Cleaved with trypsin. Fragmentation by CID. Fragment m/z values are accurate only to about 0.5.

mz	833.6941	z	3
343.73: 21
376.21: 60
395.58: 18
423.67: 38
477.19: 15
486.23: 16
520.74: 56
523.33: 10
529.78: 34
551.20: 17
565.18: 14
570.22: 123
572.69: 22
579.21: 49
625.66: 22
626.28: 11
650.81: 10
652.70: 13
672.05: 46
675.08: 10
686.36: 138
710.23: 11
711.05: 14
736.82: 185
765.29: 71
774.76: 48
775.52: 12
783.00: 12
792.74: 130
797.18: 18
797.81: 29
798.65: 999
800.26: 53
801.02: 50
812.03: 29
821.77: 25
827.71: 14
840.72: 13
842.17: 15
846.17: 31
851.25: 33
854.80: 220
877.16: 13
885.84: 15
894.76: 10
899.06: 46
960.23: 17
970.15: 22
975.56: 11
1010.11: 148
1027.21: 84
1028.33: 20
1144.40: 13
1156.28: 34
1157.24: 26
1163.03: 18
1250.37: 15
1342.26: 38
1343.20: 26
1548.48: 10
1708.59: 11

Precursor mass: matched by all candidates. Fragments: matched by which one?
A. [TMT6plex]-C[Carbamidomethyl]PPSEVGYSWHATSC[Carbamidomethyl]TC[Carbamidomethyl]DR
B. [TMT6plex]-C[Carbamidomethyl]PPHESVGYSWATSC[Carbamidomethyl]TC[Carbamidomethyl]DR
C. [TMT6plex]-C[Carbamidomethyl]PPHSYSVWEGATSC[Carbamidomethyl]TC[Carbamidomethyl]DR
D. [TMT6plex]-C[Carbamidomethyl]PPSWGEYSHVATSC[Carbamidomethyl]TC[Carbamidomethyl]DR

Final answer: C, [TMT6plex]-C[Carbamidomethyl]PPHSYSVWEGATSC[Carbamidomethyl]TC[Carbamidomethyl]DR.

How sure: 0.99
Fragment ions: {"b7 2+": 529.78, "b10 2+": 736.82, "y14 2+": 846.17, "b13 2+": 851.25, "y7": 899.06, "y8": 970.15, "y9-NH3": 1010.11, "y9": 1027.21, "y9 iso1": 1028.33, "y10": 1156.28, "y11": 1342.26, "y11 iso1": 1343.20}